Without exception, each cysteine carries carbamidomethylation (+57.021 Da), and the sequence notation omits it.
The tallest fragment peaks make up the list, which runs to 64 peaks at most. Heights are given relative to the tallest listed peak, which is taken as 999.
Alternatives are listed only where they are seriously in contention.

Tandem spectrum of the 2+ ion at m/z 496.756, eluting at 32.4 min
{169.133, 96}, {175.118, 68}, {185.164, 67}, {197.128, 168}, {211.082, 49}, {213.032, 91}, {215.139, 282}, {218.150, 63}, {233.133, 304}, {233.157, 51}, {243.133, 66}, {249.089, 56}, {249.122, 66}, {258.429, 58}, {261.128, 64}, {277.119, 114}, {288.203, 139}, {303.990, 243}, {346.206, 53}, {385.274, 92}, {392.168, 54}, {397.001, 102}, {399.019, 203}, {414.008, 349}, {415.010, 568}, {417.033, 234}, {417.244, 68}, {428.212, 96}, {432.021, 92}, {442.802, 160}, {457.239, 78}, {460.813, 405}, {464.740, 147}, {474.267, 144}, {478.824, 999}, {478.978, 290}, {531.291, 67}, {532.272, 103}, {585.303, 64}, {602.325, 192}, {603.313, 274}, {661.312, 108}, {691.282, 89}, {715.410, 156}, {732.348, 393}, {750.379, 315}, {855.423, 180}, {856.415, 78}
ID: ELFEQQAK - firm, 99%
Elemental formula: C44H69N11O15
Explained intensity: 16%
Bonds covered: 5 of 7
Organism: Danio rerio
Stretches of unproven order: E1-L2, A7-K8
Annotated peaks: 215.139 (a2), 218.150 (y2), 243.133 (b2), 346.206 (y3), 457.239 (y4-17), 474.267 (y4), 585.303 (y5-18), 603.313 (y5), 750.379 (y6)

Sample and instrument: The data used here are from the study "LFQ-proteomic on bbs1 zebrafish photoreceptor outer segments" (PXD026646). The sample analysed here came from Danio rerio. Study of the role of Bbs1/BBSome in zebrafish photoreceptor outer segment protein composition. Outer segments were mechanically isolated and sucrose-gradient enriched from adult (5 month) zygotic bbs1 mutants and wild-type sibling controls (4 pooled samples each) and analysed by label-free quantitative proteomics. Conditions of this sample: material: photoreceptor outer segments (retina); genotype: bbs1 knockout; time: adult, 5 months; extract: sucrose gradient enriched outer segments. The digestion used trypsin. The fragmentation method was HCD, and the measurements were made on Q Exactive HF.